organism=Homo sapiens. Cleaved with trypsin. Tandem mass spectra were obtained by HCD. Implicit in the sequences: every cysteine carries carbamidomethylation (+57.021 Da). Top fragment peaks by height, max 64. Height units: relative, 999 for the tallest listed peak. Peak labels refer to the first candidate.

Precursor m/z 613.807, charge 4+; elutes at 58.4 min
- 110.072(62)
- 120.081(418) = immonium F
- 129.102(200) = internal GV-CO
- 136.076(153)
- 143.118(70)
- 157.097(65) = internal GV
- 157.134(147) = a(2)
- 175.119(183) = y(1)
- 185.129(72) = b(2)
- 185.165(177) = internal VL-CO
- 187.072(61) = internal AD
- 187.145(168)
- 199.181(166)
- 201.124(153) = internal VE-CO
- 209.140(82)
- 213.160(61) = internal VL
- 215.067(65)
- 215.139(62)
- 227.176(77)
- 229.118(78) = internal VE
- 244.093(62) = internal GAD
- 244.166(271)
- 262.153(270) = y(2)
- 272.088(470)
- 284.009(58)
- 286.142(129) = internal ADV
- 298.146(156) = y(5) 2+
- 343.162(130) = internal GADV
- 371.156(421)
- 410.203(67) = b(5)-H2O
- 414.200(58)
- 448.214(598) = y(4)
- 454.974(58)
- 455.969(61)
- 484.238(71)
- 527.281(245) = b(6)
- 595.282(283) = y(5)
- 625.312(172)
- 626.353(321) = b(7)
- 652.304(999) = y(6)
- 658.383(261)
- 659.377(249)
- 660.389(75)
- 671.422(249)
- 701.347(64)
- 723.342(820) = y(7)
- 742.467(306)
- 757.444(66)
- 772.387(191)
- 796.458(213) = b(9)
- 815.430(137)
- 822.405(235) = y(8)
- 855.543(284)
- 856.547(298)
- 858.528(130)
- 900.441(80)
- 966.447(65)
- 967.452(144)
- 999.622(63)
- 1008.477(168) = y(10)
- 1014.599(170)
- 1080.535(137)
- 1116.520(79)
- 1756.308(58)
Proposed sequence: LAGADVVLGVEMTSTGEVAGFGESR (confidence 0.99)
PTMs: none
Formula: C104H170N28O38S
Monoisotopic mass: 2451.1952 Da
Backbone bonds with an ion: 12 of 24
Protein's organism: Homo sapiens
Order taken from the database: L1-A2, G3-V6, L8-G9, V10-T15, G16-E17, G22-E23